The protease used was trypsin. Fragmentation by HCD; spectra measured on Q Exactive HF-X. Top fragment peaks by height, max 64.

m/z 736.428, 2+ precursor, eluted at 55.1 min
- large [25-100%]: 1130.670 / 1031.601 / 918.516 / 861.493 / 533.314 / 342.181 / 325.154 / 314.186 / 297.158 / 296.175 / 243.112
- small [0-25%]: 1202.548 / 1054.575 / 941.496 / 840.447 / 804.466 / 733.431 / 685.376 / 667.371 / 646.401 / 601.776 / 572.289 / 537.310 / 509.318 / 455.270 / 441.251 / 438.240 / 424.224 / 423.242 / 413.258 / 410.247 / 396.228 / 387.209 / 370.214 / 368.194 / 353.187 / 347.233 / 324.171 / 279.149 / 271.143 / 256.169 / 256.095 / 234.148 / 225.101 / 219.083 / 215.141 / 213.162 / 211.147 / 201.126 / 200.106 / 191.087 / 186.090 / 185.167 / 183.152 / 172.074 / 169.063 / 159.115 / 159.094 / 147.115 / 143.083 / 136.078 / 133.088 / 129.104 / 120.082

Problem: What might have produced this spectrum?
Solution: ANGVVIGGASIWLSK - very strong

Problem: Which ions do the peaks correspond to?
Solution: 918.516 y9, 1031.601 y10, 243.112 b3, 1130.670 y11, 342.181 b4, 533.314 y4, 325.154 b4-NH3, 314.186 a4, 861.493 y8, 424.224 b5-NH3, 186.090 b2, 324.171 b4-H2O, 441.251 b5, 234.148 y2, 271.143 NGV internal, 225.101 b3-H2O, 413.258 a5, 129.104 y1-H2O, 347.233 y3, 256.169 GVV internal, 370.214 NGVV internal, 147.115 y1, 423.242 b5-H2O, 733.431 y6, 185.167 VI-CO internal, 537.310 b6-NH3, 172.074 NG internal, 387.209 SIW internal, 646.401 y5, 213.162 VI internal, 201.126 SI internal, 804.466 y7, 159.094 immonium W, 169.063 b2-NH3

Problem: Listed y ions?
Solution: y1, y2, y3, y4, y5, y6, y7, y8, y9, y10 and y11.

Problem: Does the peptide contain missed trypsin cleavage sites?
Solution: No missed sites.

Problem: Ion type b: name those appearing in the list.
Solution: b2, b3, b4 and b5.